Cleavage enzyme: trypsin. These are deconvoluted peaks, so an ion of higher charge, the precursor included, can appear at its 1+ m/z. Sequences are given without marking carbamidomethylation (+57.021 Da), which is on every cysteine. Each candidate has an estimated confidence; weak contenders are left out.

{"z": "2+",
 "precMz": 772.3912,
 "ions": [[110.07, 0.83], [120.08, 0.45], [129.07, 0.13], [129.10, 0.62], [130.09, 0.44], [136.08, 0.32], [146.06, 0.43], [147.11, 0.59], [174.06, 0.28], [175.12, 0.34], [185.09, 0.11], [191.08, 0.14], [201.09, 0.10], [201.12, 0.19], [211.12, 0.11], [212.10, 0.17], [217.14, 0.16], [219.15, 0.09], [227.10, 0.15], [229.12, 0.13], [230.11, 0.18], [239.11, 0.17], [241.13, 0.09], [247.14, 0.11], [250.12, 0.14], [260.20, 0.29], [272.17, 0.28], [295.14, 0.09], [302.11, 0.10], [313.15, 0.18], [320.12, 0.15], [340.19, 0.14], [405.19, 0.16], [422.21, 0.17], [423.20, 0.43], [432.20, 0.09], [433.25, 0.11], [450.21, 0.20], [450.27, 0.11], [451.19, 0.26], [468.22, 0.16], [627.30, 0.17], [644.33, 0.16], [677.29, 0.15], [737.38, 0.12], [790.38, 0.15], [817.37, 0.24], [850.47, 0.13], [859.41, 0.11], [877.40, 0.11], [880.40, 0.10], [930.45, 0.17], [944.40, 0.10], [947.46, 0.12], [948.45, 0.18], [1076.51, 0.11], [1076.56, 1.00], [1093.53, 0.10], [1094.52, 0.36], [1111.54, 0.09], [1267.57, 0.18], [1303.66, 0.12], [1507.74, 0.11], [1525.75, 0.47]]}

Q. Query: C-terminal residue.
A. Lysine (K)

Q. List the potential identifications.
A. QTTHPELSAEW[+3.9949]LK
Estimated probability: 90%

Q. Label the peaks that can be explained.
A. 1076.56 = y9, 110.07 = immonium H, 129.10 = y1-18, 147.11 = y1, 130.09 = y1-17, 1094.52 = b10, 260.20 = y2, 451.19 = b4-17, 450.21 = b4-18, 201.12 = internal LS, 1267.57 = b11-17, 313.15 = b3-18, 230.11 = b2, 948.45 = b9-17, 239.11 = internal TH, 627.30 = internal PELSAE, 212.10 = b2-18, 468.22 = b4, 790.38 = b7-17, 320.12 = internal EW[+3.9949], 677.29 = b6-17, 227.10 = internal PE, 340.19 = internal PEL, 850.47 = y7, 947.46 = b9-18, 737.38 = y6, 433.25 = y3-17, 1076.51 = b10-18, 211.12 = internal TH-28, 450.27 = y3, 877.40 = b8-17, 201.09 = internal AE, 302.11 = internal EW[+3.9949]-18

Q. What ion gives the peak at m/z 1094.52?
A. That peak, m/z 1094.52, is b10: the first 10 residues (QTTHPELSAE), charge 1+.

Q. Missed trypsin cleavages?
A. There are none.